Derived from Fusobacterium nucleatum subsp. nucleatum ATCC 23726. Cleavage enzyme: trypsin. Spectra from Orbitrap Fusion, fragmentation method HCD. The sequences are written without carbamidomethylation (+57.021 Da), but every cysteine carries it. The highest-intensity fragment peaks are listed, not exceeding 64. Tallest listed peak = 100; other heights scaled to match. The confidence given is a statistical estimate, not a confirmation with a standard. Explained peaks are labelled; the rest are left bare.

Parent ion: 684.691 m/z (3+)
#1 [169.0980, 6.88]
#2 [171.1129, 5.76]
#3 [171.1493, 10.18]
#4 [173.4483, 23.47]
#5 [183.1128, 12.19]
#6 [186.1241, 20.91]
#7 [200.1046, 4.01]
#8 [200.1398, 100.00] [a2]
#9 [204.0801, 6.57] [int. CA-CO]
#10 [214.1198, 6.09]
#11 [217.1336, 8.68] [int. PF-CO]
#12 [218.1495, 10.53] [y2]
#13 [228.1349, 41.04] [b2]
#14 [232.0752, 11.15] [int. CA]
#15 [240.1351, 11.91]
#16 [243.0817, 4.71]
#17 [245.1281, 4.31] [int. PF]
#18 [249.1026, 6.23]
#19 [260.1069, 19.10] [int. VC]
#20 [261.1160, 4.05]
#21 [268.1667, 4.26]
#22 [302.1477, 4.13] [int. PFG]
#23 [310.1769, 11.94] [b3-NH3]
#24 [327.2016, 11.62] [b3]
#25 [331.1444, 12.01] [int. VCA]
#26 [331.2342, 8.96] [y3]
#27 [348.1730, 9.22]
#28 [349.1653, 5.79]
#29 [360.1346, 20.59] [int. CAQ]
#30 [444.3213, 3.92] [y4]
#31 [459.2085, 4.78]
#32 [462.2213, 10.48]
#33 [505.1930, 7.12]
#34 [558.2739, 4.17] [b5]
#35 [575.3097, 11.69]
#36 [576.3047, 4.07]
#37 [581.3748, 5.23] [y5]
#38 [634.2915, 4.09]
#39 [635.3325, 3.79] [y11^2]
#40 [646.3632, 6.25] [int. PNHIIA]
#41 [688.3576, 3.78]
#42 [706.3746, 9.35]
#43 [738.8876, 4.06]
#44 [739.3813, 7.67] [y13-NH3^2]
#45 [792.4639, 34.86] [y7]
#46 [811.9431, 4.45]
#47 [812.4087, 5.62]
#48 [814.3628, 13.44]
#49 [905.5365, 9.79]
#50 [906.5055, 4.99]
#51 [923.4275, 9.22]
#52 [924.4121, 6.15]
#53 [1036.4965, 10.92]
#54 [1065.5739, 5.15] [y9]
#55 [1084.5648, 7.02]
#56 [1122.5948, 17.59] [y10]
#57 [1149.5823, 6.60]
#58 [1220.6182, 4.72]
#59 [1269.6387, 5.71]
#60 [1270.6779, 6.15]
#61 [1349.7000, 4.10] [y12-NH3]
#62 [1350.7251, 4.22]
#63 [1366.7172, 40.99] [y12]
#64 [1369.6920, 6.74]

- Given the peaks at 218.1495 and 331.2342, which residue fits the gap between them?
  The residue matching the gap of 113.0847 is leucine or isoleucine (L/I), residue mass 113.0841.

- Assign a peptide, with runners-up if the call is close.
  - NIVCAQPFGCLPNHIIAK (confidence 99%)

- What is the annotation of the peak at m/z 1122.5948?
  m/z 1122.5948 is due to y10, that is, the last 10 residues (GCLPNHIIAK), charge 1+.